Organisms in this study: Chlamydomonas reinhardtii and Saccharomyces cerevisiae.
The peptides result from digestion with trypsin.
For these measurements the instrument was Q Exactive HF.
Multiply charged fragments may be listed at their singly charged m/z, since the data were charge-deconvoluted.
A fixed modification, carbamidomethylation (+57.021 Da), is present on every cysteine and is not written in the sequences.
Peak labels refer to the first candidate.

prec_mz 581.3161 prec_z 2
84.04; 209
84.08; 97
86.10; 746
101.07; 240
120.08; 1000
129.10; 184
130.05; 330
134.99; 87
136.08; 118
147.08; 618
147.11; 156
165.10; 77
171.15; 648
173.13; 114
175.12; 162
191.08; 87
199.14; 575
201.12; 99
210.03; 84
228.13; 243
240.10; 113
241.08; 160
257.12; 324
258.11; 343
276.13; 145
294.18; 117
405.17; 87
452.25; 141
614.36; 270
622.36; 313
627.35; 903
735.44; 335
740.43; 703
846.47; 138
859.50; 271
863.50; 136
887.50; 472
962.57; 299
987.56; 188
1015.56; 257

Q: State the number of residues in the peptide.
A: Number of residues: 9.

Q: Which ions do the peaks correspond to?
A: 147.08 = y1, 627.35 = b5, 740.43 = b6, 887.50 = b7, 1015.56 = b8, 130.05 = y1-NH3, 257.12 = y2-H2O, 258.11 = y2-NH3, 405.17 = y3-NH3, 859.50 = a7, 987.56 = a8, 276.13 = int FQ, 84.04 = imm E-H2O, 86.10 = imm L/I, 101.07 = imm Q, 120.08 = imm F

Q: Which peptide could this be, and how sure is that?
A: LRLEDIFQQ
Estimated confidence: almost certain
Runners-up: none

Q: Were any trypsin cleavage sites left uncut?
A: 1; cleavage was missed after R2.

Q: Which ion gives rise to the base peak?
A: Assignment for m/z 120.08: imm F, i.e. the immonium ion of phenylalanine.

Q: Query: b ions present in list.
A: b5, b6, b7 and b8.

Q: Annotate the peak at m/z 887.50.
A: The peak at m/z 887.50 comes from b7, that is, the first 7 residues (LRLEDIF), charge 1+.